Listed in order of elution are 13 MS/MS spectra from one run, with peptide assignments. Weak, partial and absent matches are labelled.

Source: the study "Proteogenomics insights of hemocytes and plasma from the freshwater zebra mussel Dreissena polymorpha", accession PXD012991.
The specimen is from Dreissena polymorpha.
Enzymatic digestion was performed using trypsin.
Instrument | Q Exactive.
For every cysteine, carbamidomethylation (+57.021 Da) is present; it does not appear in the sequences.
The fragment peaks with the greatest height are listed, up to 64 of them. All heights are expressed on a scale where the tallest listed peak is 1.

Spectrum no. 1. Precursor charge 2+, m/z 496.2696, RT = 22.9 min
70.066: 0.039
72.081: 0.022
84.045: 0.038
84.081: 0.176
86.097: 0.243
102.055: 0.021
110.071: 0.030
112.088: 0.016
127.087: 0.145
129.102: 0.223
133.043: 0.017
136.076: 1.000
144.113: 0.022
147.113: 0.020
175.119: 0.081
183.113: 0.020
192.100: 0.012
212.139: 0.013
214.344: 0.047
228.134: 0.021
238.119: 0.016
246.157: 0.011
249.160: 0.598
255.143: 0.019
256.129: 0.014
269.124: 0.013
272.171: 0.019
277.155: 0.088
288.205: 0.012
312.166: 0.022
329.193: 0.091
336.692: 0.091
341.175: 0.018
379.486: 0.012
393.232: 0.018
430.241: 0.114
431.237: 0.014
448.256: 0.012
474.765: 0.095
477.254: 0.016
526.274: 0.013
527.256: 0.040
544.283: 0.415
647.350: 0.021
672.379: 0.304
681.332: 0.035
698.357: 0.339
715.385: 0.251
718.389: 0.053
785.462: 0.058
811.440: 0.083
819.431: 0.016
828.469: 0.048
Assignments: 70.066 immonium P, 86.097 immonium L/I, 112.088 immonium R-NH3, 136.076 immonium Y, 175.119 y1, 238.119 int TGP-H2O, 249.160 a2, 255.143 y2-NH3, 256.129 int TGP, 272.171 y2, 277.155 b2, 312.166 y3-NH3, 329.193 y3, 430.241 y4, 448.256 b3, 526.274 y5-H2O, 527.256 y5-NH3, 544.283 y5, 698.357 y6-NH3, 715.385 y6, 811.440 y7-NH3, 828.469 y7
Possible identities:
#1 YLK(carb)NTGPR (probable)
PTMs: carbamylation on K3; Monoisotopic mass: 990.5247 Da; Matched intensity: 69%; Species: Dreissena polymorpha; Residues the ladder does not order: none

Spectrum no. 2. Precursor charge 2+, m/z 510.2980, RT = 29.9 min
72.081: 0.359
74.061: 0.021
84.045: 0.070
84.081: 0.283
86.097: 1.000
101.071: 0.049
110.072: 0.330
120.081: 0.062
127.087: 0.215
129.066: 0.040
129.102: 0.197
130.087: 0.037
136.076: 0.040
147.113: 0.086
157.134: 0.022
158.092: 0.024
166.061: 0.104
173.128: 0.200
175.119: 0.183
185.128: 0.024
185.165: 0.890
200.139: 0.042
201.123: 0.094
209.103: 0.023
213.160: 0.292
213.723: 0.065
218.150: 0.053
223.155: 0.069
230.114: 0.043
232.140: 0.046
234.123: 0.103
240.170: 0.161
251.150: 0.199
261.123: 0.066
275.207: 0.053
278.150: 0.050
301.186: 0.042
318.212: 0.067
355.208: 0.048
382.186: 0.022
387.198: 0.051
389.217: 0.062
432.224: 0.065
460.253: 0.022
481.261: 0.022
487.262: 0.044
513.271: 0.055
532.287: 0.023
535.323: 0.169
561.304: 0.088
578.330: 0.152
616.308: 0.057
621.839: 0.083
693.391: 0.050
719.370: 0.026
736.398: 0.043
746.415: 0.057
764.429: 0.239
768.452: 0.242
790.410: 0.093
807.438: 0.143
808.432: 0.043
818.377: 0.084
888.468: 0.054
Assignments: 72.081 immonium V, 74.061 immonium T, 84.081 immonium K-NH3, 86.097 immonium L/I, 101.071 int AG-CO, 129.066 int AG, 129.102 y1-H2O, 130.087 y1-NH3, 136.076 immonium Y, 147.113 y1, 157.134 int IA-CO, 185.128 int IA, 185.165 a2, 213.160 b2, 230.114 int AGT, 261.123 int PY, 301.186 y2-NH3, 318.212 y2, 432.224 int PYK(carb), 561.304 y4-NH3, 578.330 y4, 719.370 y6-NH3, 736.398 y6, 790.410 y7-NH3, 807.438 y7
Possible identities:
#1 VIAGTPYK(carb)K (probable)
PTMs: carbamylation on K8; Monoisotopic mass: 1018.5811 Da; Matched intensity: 54%; Species: Dreissena polymorpha; Residues the ladder does not order: V1-I2, G4-T5, P6-Y7

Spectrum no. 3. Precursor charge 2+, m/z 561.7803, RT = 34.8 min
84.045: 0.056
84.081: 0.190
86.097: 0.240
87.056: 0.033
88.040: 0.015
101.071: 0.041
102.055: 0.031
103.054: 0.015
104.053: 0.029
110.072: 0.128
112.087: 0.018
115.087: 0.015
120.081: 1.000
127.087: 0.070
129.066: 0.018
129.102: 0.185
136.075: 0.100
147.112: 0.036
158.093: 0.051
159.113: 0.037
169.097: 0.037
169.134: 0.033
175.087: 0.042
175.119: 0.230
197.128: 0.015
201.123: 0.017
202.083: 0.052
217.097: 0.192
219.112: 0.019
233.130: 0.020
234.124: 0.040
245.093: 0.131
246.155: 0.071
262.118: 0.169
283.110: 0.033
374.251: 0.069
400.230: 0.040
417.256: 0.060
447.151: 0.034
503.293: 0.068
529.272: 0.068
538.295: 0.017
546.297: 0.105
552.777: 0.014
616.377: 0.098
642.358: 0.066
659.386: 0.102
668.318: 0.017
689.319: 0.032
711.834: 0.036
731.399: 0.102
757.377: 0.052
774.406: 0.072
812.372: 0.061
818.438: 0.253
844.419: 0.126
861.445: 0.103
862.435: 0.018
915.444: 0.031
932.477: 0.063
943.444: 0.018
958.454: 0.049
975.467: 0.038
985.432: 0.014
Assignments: 84.045 immonium E-H2O, 86.097 immonium L/I, 87.056 immonium N, 88.040 immonium D, 102.055 immonium E, 112.087 immonium R-NH3, 120.081 immonium F, 158.093 y1-NH3, 175.119 y1, 202.083 int NS, 234.124 a2, 245.093 b2-NH3, 246.155 y2, 262.118 b2, 400.230 y3-NH3, 417.256 y3, 447.151 b4-NH3, 529.272 y4-NH3, 546.297 y4, 552.777 precursor-H2O^2, 642.358 y5-NH3, 659.386 y5, 757.377 y6-NH3, 774.406 y6, 844.419 y7-NH3, 861.445 y7, 958.454 y8-NH3, 975.467 y8
Possible identities:
#1 FNSDLEK(carb)AR (probable)
PTMs: carbamylation on K7; Monoisotopic mass: 1121.5465 Da; Matched intensity: 59%; Species: Dreissena polymorpha; Residues the ladder does not order: none

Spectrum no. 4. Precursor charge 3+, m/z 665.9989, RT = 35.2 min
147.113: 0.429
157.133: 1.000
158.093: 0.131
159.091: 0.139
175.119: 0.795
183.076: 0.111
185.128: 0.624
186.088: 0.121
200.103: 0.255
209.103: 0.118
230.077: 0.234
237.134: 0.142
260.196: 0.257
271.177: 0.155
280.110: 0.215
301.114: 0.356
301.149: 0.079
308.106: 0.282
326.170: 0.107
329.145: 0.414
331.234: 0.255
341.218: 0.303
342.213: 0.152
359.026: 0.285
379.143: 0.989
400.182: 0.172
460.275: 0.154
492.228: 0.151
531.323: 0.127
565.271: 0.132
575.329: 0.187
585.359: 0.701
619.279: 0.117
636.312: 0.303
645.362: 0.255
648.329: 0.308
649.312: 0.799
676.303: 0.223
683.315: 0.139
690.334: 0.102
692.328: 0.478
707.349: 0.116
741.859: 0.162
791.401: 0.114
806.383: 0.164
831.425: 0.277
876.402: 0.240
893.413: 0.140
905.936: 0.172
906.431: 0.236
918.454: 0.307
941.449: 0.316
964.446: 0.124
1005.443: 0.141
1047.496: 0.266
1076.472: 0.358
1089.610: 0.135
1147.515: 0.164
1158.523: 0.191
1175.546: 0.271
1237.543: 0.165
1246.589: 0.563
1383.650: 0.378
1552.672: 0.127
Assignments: 147.113 y1, 157.133 a2, 158.093 int AN-CO, 185.128 b2, 186.088 int AN, 200.103 int AQ, 209.103 int HA, 230.077 int ND, 237.134 int VH, 260.196 y2, 271.177 a3, 301.114 int AND, 329.145 int NDV, 331.234 y3, 400.182 int ANDV, 460.275 y4, 645.362 y6, 683.315 y13-H2O^2, 692.328 y13^2, 741.859 y14^2, 791.401 y15^2, 831.425 y8, 905.936 y17^2, 906.431 y17^2 isotope, 918.454 y9, 941.449 y18^2, 1047.496 y10, 1158.523 y11-NH3, 1175.546 y11, 1246.589 y12, 1383.650 y13
Possible identities:
#1 IANDVVHAQESGENAEAIK via the M+1 peak (confident)
PTMs: none; Monoisotopic mass: 1993.9705 Da; Matched intensity: 51%; Species: Dreissena polymorpha; Residues the ladder does not order: N3-D4, G12-E13, N14-A15

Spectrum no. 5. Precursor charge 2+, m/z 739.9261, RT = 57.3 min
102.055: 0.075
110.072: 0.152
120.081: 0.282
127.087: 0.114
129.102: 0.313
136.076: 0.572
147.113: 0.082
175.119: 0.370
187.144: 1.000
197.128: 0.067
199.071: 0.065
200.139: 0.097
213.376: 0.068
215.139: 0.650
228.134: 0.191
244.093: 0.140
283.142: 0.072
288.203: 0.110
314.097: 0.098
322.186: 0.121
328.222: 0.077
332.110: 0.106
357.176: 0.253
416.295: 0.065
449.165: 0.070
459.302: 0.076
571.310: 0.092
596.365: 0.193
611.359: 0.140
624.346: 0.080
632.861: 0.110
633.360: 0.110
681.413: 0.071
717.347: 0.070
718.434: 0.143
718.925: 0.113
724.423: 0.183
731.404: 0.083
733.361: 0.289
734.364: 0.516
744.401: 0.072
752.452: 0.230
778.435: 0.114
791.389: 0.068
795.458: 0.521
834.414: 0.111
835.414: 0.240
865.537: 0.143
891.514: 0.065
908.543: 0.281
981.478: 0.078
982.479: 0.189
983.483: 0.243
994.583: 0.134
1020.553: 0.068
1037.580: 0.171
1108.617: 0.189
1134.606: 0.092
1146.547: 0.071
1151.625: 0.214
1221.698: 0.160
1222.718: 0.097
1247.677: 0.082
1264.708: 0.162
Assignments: 102.055 immonium E, 110.072 immonium H, 175.119 y1, 187.144 a2, 197.128 b2-H2O, 200.139 int LN-CO, 215.139 b2, 228.134 int LN, 244.093 int NE, 288.203 y2, 328.222 b3, 357.176 int LNE, 459.302 y3, 571.310 b5, 596.365 y4, 624.346 y10-NH3^2, 632.861 y10^2, 633.360 y10^2 isotope, 724.423 y5, 731.404 precursor-NH3^2, 778.435 y6-NH3, 795.458 y6, 891.514 y7-NH3, 908.543 y7, 1020.553 b9, 1037.580 y8, 1134.606 y9-NH3, 1151.625 y9, 1247.677 y10-NH3, 1264.708 y10
Possible identities:
#1 TILNEIAQHK(carb)IR (probable)
PTMs: carbamylation on K10; Monoisotopic mass: 1477.8365 Da; Matched intensity: 52%; Species: Dreissena polymorpha; Residues the ladder does not order: T1-I2

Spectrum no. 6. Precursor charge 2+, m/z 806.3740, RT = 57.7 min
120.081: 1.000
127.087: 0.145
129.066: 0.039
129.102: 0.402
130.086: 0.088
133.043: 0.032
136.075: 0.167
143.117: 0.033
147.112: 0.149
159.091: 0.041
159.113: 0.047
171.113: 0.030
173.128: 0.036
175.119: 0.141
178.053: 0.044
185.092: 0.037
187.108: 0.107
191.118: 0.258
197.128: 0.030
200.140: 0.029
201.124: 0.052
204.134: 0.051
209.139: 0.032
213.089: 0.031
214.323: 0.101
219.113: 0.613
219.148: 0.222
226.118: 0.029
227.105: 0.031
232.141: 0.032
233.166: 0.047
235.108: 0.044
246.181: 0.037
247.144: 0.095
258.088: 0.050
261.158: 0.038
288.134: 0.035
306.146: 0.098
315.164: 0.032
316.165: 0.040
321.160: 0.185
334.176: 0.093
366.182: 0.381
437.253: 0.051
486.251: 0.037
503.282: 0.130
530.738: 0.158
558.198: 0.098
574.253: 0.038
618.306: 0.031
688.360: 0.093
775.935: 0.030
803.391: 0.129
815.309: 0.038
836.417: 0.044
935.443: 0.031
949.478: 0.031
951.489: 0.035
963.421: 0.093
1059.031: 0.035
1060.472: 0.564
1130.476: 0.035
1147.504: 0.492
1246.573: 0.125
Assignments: 120.081 immonium F, 129.102 y1-H2O, 130.086 y1-NH3, 133.043 immonium C(cam), 147.112 y1, 159.113 int VS-CO, 185.092 int SP, 187.108 int VS, 191.118 a2, 219.113 b2, 219.148 int FV-CO, 246.181 y2, 247.144 int FV, 258.088 int PC, 316.165 int FVS-H2O, 334.176 int FVS, 366.182 b3, 486.251 y4-NH3, 503.282 y4, 530.738 y9^2, 558.198 int PCN(deam)AN, 574.253 y10^2, 688.360 y6, 803.391 y7, 963.421 y8, 1060.472 y9, 1130.476 y10-NH3, 1147.504 y10, 1246.573 y11
Possible identities:
#1 FAFVSPCN(deam)ANQEVK (possible)
#2 FAFVSPCNAN(deam)QEVK (possible)
Species: Dreissena polymorpha

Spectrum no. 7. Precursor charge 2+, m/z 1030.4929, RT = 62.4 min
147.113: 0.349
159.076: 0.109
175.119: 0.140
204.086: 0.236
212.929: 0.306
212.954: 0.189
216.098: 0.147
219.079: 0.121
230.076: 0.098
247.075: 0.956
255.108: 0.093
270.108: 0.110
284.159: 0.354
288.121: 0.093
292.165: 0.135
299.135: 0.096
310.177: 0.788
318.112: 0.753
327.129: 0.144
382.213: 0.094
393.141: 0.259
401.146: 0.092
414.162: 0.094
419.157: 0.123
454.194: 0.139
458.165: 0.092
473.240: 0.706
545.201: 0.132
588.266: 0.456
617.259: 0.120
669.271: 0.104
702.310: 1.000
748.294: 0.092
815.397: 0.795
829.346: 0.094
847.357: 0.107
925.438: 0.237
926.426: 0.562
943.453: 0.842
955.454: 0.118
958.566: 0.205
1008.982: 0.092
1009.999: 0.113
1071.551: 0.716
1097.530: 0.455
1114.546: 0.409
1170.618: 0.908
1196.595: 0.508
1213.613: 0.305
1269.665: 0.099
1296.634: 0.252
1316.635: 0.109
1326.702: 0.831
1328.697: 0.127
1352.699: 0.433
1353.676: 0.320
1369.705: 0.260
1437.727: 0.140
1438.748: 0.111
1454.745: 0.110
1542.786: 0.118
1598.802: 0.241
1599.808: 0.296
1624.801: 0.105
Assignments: 147.113 y1, 159.076 int TG, 216.098 int SQ, 219.079 a2, 230.076 int ND, 247.075 b2, 270.108 int DAT-H2O, 288.121 int DAT, 292.165 y2-H2O, 310.177 y2, 318.112 b3, 393.141 int NDY, 401.146 b4-H2O, 419.157 b4, 458.165 b5-H2O, 473.240 y3, 545.201 b6-H2O, 588.266 y4, 702.310 y5, 748.294 b8, 815.397 y6, 829.346 b9-H2O, 847.357 b9, 925.438 y7-H2O, 926.426 y7-NH3, 943.453 y7, 1097.530 y8-NH3, 1114.546 y8, 1196.595 y9-NH3, 1213.613 y9, 1369.705 y11, 1624.801 y14-NH3
Possible identities:
#1 MDATGSQGVVK(carb)QINDYYK (probable)
PTMs: carbamylation on K11; Monoisotopic mass: 2058.9681 Da; Matched intensity: 60%; Species: Dreissena polymorpha; Residues the ladder does not order: M1-D2, G5-Q7

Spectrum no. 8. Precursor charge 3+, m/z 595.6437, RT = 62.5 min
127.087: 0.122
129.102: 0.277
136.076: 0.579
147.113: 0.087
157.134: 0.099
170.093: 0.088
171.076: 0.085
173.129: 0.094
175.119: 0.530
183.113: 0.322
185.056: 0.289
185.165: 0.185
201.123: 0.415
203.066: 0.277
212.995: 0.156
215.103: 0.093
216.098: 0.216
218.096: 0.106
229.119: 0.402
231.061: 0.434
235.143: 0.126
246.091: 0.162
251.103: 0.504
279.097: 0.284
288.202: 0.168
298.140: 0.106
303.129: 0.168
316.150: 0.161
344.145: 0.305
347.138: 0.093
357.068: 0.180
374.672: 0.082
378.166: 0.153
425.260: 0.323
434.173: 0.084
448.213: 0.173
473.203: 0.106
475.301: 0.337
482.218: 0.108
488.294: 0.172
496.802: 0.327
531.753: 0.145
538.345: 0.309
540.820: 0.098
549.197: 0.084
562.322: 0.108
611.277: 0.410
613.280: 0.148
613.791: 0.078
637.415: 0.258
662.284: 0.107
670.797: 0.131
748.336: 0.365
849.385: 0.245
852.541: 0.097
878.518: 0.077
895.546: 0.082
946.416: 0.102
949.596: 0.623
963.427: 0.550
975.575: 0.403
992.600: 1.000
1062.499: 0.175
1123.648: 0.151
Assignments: 175.119 y1, 201.123 a2, 229.119 b2, 288.202 y2, 298.140 b3-H2O, 303.129 int STN, 316.150 b3, 347.138 int TNM, 425.260 y3, 434.173 int STNM, 488.294 y8-NH3^2, 496.802 y8^2, 538.345 y4, 562.322 y9^2, 637.415 y5, 662.284 b6, 878.518 y7-NH3, 895.546 y7, 975.575 y8-NH3, 992.600 y8, 1123.648 y9
Possible identities:
#1 LDSTNMMPSK(carb)VIHLR (probable)
PTMs: carbamylation on K10; Monoisotopic mass: 1783.9073 Da; Matched intensity: 37%; Residues the ladder does not order: L1-D2, T4-M6, S9-K10

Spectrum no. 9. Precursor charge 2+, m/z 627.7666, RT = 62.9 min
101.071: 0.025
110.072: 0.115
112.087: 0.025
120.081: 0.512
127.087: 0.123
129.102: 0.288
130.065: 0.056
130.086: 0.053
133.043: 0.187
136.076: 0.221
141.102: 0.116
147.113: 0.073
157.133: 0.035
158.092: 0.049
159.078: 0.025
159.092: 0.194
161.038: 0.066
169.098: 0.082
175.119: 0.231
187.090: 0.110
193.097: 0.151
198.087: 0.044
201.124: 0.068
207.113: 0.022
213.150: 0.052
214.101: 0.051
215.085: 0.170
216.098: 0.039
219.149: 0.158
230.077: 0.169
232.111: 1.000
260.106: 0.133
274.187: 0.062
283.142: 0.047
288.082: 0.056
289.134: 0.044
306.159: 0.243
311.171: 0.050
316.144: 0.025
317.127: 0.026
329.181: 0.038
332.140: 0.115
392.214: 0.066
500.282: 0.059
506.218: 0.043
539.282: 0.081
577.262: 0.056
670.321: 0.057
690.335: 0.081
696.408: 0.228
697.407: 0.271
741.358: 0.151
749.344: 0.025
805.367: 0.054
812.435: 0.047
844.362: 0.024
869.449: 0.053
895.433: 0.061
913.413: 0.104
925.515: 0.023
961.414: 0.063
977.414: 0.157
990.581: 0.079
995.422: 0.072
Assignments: 112.087 immonium R-NH3, 133.043 a1, 158.092 y1-NH3, 159.092 immonium W, 175.119 y1, 232.111 a2, 260.106 b2, 288.082 int GDD, 289.134 a3, 306.159 y2, 317.127 b3, 506.218 y3-H2O, 805.367 y6-H2O, 977.414 y8-H2O, 995.422 y8
Possible identities:
#1 CVGDDIAW(diox)MR (possible)

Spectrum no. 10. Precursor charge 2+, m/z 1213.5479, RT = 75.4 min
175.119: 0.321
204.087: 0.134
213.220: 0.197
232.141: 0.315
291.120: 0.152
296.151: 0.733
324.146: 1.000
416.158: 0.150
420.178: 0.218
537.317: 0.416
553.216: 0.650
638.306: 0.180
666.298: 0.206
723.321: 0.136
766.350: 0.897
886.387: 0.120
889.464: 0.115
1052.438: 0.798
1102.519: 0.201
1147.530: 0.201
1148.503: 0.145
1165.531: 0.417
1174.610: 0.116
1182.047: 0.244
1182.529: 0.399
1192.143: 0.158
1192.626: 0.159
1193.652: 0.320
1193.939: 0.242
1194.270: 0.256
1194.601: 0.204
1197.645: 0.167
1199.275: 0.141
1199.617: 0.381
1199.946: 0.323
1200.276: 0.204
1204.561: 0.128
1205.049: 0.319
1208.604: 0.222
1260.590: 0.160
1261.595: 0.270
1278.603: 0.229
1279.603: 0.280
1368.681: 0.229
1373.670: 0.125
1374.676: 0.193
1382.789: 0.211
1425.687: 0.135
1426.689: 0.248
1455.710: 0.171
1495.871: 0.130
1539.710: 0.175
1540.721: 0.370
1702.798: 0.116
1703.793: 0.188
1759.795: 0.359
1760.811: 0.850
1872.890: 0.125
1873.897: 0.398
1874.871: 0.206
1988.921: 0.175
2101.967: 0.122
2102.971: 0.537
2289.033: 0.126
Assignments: 175.119 y1, 232.141 y2, 296.151 a2, 324.146 b2, 416.158 int WND, 420.178 b3-H2O, 553.216 b4, 638.306 a5, 666.298 b5, 723.321 b6, 766.350 y7, 886.387 b7, 1052.438 y10, 1147.530 y11-H2O, 1148.503 y11-NH3, 1165.531 y11, 1204.561 precursor-NH3^2, 1260.590 b10, 1261.595 y12-NH3, 1278.603 y12, 1279.603 y12 isotope, 1373.670 b11, 1374.676 b11 isotope, 1425.687 y13, 1426.689 y13 isotope, 1539.710 y14, 1540.721 y14 isotope, 1702.798 y15, 1703.793 y15 isotope, 1759.795 y16, 1760.811 y16 isotope, 1872.890 y17, 1873.897 y17 isotope, 2101.967 y19, 2102.971 y19 isotope
Possible identities:
#1 HWNDIGYNFLIGNDGNAYEGR via the M+1 peak (probable)
PTMs: none; Monoisotopic mass: 2424.0883 Da; Matched intensity: 65%; Species: Dreissena polymorpha; Residues the ladder does not order: H1-W2, N3-D4, G12-D14, G15-E19

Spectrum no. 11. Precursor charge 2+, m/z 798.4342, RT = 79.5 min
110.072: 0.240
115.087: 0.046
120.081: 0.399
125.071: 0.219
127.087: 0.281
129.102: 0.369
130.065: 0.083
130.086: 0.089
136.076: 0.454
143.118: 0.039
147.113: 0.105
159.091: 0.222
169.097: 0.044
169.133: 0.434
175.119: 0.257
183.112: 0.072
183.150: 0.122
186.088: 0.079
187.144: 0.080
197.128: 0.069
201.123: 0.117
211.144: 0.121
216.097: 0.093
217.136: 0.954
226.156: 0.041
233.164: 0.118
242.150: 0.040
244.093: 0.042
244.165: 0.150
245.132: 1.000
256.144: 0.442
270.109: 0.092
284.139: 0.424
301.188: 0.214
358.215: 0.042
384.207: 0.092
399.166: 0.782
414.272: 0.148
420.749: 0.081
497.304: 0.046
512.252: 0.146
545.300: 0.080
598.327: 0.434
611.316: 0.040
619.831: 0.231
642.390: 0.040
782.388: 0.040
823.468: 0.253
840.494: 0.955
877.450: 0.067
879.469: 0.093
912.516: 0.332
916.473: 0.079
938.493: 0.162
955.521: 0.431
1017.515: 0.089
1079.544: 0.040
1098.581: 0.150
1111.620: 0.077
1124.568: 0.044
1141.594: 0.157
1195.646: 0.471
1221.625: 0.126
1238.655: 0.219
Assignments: 129.102 y1-H2O, 130.086 y1-NH3, 147.113 y1, 159.091 immonium W, 183.150 int LP-CO, 211.144 int LP, 217.136 a2, 226.156 y2-H2O, 244.165 y2, 245.132 b2, 256.144 int PW-CO, 284.139 int PW, 301.188 y3, 358.215 b3, 399.166 int PWD, 414.272 y4, 420.749 y8^2, 512.252 int LPWD, 611.316 y11-NH3^2, 619.831 y11^2, 642.390 y6, 823.468 y8-NH3, 840.494 y8, 938.493 y9-NH3, 955.521 y9, 1124.568 y10-NH3, 1141.594 y10, 1221.625 y11-NH3, 1238.655 y11
Possible identities:
#1 IMLPWDPTGK(carb)IGPK (probable)
PTMs: carbamylation on K10; Monoisotopic mass: 1594.8541 Da; Matched intensity: 60%; Species: Dreissena polymorpha; Residues the ladder does not order: I1-M2, P7-T8, G9-K10

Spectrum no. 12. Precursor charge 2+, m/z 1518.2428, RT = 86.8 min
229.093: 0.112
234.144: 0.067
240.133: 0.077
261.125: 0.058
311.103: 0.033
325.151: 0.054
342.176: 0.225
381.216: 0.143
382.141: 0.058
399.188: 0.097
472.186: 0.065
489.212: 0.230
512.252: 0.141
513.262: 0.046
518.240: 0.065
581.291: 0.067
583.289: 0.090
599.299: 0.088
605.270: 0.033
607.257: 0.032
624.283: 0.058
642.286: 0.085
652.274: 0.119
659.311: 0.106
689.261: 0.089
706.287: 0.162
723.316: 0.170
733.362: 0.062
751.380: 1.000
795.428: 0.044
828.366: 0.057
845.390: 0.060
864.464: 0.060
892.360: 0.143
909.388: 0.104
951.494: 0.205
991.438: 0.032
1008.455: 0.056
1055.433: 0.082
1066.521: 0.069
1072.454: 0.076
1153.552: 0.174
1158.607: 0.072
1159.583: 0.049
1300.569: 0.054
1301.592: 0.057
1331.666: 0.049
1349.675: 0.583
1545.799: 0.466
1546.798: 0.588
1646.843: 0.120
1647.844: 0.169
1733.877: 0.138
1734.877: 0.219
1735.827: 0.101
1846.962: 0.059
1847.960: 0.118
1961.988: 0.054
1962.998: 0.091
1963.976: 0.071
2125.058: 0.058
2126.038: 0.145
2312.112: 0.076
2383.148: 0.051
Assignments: 229.093 b2, 234.144 y2, 240.133 int PAA, 261.125 int LM(ox), 311.103 int M(ox)Y, 325.151 b3-NH3, 342.176 b3, 381.216 y3, 382.141 int M(ox)YA, 399.188 int PVSD, 472.186 b4-NH3, 489.212 b4, 512.252 y4, 518.240 int PAAMF, 583.289 y5, 599.299 int PVSDSL, 605.270 int PAAMFS, 624.283 a5, 652.274 b5, 659.311 b6-CH4SO, 706.287 b6-NH3, 723.316 b6, 733.362 y7-H2O, 751.380 y7, 845.390 b7-CH4SO, 864.464 y8, 892.360 b7-NH3, 909.388 b7, 951.494 y9, 1008.455 b8-CH4SO, 1055.433 b8-NH3, 1066.521 y10, 1072.454 b8, 1153.552 y11, 1300.569 b10, 1331.666 y13-H2O, 1349.675 y13, 1545.799 y15, 1546.798 y15 isotope, 1646.843 y16, 1647.844 y16 isotope, 1733.877 y17, 1734.877 y17 isotope, 1846.962 y18, 1847.960 y18 isotope, 1961.988 y19, 1962.998 y19 isotope, 2125.058 y20
Possible identities:
#1 NNLM(ox)YAWYDLSTPVPVSDSLPAAMFSK via the M+2 peak (probable)
PTMs: oxidation on M4; Monoisotopic mass: 3032.4300 Da; Matched intensity: 87%; Species: Dreissena polymorpha; Residues the ladder does not order: P13-V14, P15-V16, P21-A22, S26-K27

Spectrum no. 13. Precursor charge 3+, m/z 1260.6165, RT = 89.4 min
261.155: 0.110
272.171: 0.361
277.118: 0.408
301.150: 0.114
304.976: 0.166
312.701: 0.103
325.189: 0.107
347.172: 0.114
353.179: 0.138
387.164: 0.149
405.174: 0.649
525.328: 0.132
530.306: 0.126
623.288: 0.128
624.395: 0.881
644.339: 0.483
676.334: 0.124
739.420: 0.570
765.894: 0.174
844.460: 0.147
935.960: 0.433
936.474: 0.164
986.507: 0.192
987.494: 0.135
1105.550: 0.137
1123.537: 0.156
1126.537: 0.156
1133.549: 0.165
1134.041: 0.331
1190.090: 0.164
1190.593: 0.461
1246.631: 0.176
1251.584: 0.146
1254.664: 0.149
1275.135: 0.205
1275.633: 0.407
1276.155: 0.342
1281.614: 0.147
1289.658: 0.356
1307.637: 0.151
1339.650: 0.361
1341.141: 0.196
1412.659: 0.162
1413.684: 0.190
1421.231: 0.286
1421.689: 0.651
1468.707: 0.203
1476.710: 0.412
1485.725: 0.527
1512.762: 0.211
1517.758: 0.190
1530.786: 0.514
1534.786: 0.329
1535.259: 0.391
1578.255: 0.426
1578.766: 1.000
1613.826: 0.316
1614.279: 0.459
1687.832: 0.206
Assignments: 272.171 y2, 277.118 b2, 312.701 y5^2, 347.172 int QFA, 387.164 b3-H2O, 405.174 b3, 525.328 y4, 623.288 b5, 624.395 y5, 739.420 y6, 765.894 y13^2, 935.960 y16^2, 986.507 y17^2, 1133.549 y19^2, 1134.041 y19^2 isotope, 1190.090 y20^2, 1190.593 y20^2 isotope, 1246.631 y21^2, 1275.135 y22^2, 1275.633 y22^2 isotope, 1339.650 y23^2, 1412.659 y24-NH3^2, 1476.710 y25-H2O^2, 1485.725 y25^2, 1512.762 y13-H2O, 1530.786 y13, 1535.259 y26^2, 1578.766 y27^2, 1614.279 y28^2, 1687.832 y29^2
Possible identities:
#1 FEQFASVQ(deam)YEGIIYMTPQDFLESVTDDVPRPR via the M+1 peak (probable)
PTMs: deamidation on Q8; Monoisotopic mass: 3777.7872 Da; Matched intensity: 62%; Species: Dreissena polymorpha; Residues the ladder does not order: F1-E2, Q8-Y9, Y14-M15, P17-D19, F20-D26, P29-R30, P31-R32